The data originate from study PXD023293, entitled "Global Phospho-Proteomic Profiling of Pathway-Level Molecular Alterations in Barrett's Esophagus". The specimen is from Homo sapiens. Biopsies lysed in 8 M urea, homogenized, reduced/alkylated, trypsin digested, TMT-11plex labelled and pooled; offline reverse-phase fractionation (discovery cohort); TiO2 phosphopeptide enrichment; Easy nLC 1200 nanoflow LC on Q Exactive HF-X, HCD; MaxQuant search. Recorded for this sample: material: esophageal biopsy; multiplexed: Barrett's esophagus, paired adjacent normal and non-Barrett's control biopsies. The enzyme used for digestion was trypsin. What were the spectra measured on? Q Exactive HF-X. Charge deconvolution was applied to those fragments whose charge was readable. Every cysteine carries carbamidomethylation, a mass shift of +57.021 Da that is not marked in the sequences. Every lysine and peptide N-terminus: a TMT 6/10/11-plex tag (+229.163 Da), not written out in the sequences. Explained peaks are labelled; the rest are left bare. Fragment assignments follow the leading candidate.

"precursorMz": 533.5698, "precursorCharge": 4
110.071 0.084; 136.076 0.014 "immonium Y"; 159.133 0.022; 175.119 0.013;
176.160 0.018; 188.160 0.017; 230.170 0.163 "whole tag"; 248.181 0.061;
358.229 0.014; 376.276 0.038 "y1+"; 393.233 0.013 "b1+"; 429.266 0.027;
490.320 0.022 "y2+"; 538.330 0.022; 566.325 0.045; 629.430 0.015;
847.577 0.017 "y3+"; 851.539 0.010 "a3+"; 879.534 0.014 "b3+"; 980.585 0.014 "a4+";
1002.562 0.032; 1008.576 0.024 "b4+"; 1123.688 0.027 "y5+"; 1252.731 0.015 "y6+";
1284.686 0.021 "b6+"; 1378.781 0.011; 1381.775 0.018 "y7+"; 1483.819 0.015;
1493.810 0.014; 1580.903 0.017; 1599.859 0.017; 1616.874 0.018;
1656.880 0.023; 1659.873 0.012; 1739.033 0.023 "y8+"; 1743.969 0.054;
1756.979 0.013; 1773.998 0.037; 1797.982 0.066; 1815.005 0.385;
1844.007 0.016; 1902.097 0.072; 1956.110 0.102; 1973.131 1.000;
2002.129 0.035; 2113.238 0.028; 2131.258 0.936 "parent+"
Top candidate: YKEEFEKNK
Estimated probability: 0.90
Cleavages seen: 7 of 8; Taxon: Homo sapiens; Measured neutral mass: 2130.250 Da